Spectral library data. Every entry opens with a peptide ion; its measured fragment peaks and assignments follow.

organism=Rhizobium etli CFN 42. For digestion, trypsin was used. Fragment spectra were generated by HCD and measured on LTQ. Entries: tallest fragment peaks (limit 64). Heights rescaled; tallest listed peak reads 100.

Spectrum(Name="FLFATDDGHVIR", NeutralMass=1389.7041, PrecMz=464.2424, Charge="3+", peak_mz=[110.072, 115.087, 120.081, 127.051, 129.111, 145.061, 156.029, 156.077, 157.134, 173.056, 175.119, 178.265, 185.129, 191.118, 198.087, 199.072, 209.103, 216.098, 219.113, 233.165, 244.093, 255.146, 256.166, 261.160, 288.204, 315.131, 318.145, 332.197, 338.680, 369.189, 374.199, 387.272, 406.709, 447.733, 456.731, 457.233, 466.240, 483.251, 492.249, 492.751, 521.285, 539.295, 566.286, 575.314, 575.814, 581.352, 592.323, 676.354, 696.378, 697.385, 711.355, 739.387, 747.390, 810.429, 811.413, 812.409, 894.458, 912.455, 913.457, 923.511, 965.494, 983.484, 984.494, 994.547], int=[38, 6, 100, 7, 19, 27, 5, 67, 28, 75, 21, 50, 17, 28, 6, 12, 6, 9, 21, 44, 51, 8, 12, 10, 7, 16, 9, 5, 31, 9, 13, 8, 6, 23, 11, 17, 7, 44, 7, 10, 13, 37, 7, 10, 11, 12, 7, 27, 8, 9, 6, 6, 18, 12, 15, 16, 14, 17, 27, 5, 17, 7, 11, 7], ann=["H immonium", "", "F immonium", "", "", "", "", "", "", "", "y1", "", "", "", "", "", "", "", "", "a2", "", "", "", "b2", "y2", "", "", "int LFA", "", "", "", "y3", "", "", "y8^2", "", "", "", "y9^2", "", "", "", "", "", "", "y5", "", "", "y6", "", "", "", "", "", "y7", "", "", "y8", "", "", "", "y9", "", ""])
Certainty: very high, 99%

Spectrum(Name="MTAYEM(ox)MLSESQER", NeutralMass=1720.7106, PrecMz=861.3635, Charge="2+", peak_mz=[129.110, 136.076, 175.119, 178.258, 178.268, 185.165, 186.088, 213.160, 215.085, 243.134, 274.188, 286.122, 299.172, 304.133, 326.244, 342.203, 427.292, 441.271, 455.287, 514.307, 519.253, 526.363, 532.285, 554.355, 584.298, 624.817, 625.394, 633.832, 648.296, 698.352, 700.339, 718.350, 735.327, 741.372, 746.385, 754.896, 766.430, 778.396, 813.423, 831.434, 848.411, 851.973, 852.468, 890.512, 950.481, 968.492, 979.451, 1003.596, 1062.494, 1078.539, 1096.552, 1126.487, 1149.580, 1167.588, 1191.533, 1248.634, 1255.531, 1266.657, 1354.595, 1377.690, 1395.698, 1418.602, 1508.784, 1509.787], int=[14, 10, 39, 12, 23, 43, 25, 72, 20, 32, 27, 40, 24, 11, 26, 36, 15, 11, 51, 13, 22, 11, 10, 18, 14, 13, 13, 25, 15, 18, 19, 70, 75, 16, 14, 50, 51, 12, 16, 57, 45, 23, 36, 27, 26, 91, 47, 24, 28, 19, 61, 35, 33, 100, 37, 25, 27, 37, 15, 11, 26, 15, 14, 17], ann=["", "Y immonium", "y1", "", "", "", "", "", "b2-H2O", "", "", "b3-H2O", "", "b3", "", "", "", "", "", "", "y4", "", "", "", "", "", "", "", "y5", "", "", "", "y6", "", "", "", "", "", "", "", "y7", "", "", "", "", "", "y8", "", "y9-CH4SO", "", "", "y9", "", "", "y10-CH4SO", "", "y10", "", "y11-CH4SO", "", "", "y11", "", ""])
Certainty: very high, 98%

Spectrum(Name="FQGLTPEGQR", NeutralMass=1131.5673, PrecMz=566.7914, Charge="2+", peak_mz=[110.072, 120.081, 129.111, 143.118, 158.093, 165.103, 171.113, 175.119, 178.261, 212.103, 233.125, 242.082, 259.108, 273.135, 276.135, 285.165, 293.652, 301.131, 303.177, 329.194, 333.157, 345.225, 360.200, 373.183, 389.222, 400.232, 418.244, 444.293, 470.237, 475.256, 477.289, 484.252, 488.247, 489.244, 502.282, 515.331, 549.280, 557.789, 569.267, 586.296, 588.320, 606.330, 632.335, 641.374, 643.331, 659.385, 687.343, 689.322, 718.433, 719.414, 744.380, 760.366, 787.378, 800.427, 832.513, 833.449, 839.439, 857.449, 861.414, 923.463, 961.554, 968.482, 975.501, 996.523], int=[10, 41, 20, 6, 3, 26, 8, 31, 10, 4, 3, 5, 13, 5, 26, 4, 3, 4, 4, 14, 19, 24, 9, 4, 4, 9, 4, 3, 8, 4, 6, 10, 7, 3, 37, 7, 5, 12, 4, 50, 4, 12, 3, 3, 15, 7, 32, 3, 4, 5, 22, 6, 13, 8, 5, 10, 4, 100, 4, 6, 7, 10, 3, 10], ann=["", "F immonium", "", "int GL-CO", "y1-NH3", "", "int GL", "y1", "", "", "", "", "b2-NH3", "", "b2", "", "y5^2", "", "y2", "", "b3", "", "y3", "", "", "", "", "", "", "", "", "y9-H2O^2", "", "y4", "", "", "", "p-H2O^2", "y5-NH3", "y5", "", "", "", "", "", "", "y6", "", "", "", "", "", "", "y7", "", "", "y8-H2O", "y8", "", "", "", "y9-NH3", "", ""])
Certainty: very high, 99%

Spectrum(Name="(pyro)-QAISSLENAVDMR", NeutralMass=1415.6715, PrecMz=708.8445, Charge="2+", peak_mz=[110.072, 120.081, 129.111, 136.076, 155.082, 157.061, 169.134, 173.129, 175.119, 178.259, 178.269, 197.129, 199.181, 201.088, 201.124, 215.140, 229.101, 242.150, 243.135, 244.093, 268.166, 270.145, 287.216, 296.161, 306.160, 355.198, 365.182, 383.193, 421.187, 434.205, 452.215, 520.256, 523.263, 545.272, 565.300, 591.293, 622.333, 687.380, 705.337, 733.385, 795.459, 815.433, 816.364, 816.442, 817.357, 817.453, 833.440, 834.379, 883.966, 897.429, 923.514, 947.460, 971.571, 975.533, 979.487, 1017.474, 1025.538, 1034.496, 1080.535, 1085.506, 1088.622, 1089.533, 1104.502, 1121.527], int=[11, 16, 71, 22, 6, 7, 11, 24, 38, 19, 13, 8, 8, 6, 18, 8, 6, 6, 9, 9, 32, 11, 9, 46, 70, 8, 13, 27, 38, 32, 21, 24, 14, 7, 12, 23, 9, 10, 57, 7, 7, 6, 7, 10, 9, 13, 7, 100, 9, 19, 6, 49, 14, 9, 9, 7, 10, 48, 10, 8, 7, 9, 6, 33], ann=["", "", "", "", "a2", "", "", "int IS-CO", "y1", "", "", "", "", "", "int IS", "int LE-CO", "", "", "int LE", "int EN", "a3", "", "", "b3", "y2", "a4", "b4-H2O", "b4", "y3", "", "b5-H2O", "y4", "", "", "b6-H2O", "y5", "", "", "y6", "", "", "", "y7-H2O", "", "y7-NH3", "", "", "y7", "", "b9", "", "y8", "", "", "", "y9-NH3", "", "y9", "", "", "", "", "y10-NH3", "y10"])
Certainty: very high, 99%